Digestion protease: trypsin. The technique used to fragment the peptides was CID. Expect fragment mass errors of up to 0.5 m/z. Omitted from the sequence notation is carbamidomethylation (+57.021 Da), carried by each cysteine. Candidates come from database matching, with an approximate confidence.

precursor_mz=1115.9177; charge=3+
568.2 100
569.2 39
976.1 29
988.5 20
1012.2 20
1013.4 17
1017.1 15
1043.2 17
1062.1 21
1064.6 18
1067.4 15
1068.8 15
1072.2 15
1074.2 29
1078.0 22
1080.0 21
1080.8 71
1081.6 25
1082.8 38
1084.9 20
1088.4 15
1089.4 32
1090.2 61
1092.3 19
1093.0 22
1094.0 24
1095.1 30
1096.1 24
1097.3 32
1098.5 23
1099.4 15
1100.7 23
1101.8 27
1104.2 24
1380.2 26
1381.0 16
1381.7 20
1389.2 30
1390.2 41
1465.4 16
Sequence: none found
Precursor neutral mass: 3344.731 Da